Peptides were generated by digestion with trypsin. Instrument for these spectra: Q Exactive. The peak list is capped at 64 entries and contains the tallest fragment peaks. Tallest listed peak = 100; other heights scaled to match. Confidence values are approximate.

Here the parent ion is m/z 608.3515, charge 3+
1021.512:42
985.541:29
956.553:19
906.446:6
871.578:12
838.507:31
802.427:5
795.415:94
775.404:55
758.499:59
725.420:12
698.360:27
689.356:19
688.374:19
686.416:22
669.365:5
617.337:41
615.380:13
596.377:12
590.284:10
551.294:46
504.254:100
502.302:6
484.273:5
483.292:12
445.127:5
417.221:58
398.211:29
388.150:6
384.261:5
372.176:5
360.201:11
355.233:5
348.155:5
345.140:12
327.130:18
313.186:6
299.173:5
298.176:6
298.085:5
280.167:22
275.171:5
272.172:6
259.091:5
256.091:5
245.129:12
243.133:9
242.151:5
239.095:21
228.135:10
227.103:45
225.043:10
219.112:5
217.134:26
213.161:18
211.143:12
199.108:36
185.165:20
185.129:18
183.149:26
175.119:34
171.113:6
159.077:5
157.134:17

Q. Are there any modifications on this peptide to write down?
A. No, nothing to report.

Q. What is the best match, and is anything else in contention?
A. LGIGALALEPLSALSGGQR, secure

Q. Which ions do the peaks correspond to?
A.
171.113,b2+
175.119,y1+
228.135,int. GIG
242.151,int. IGA
280.167,int. PLS-H2O
298.176,int. PLS
299.173,int. GIGA
313.186,int. GALA
355.233,int. IGAL
360.201,y3+
417.221,y4+
484.273,y10-H2O++
504.254,y5+
596.377,b7+
617.337,y6+
688.374,y7+
775.404,y8+
838.507,b9+
985.541,y10+

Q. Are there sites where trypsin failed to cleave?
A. There are none.

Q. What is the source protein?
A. ABC transporter related protein (Pden_2569, A1B562), residues 124 to 142.

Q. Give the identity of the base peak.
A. That peak, m/z 504.254, is y5+: the last 5 residues (SGGQR), charge 1+.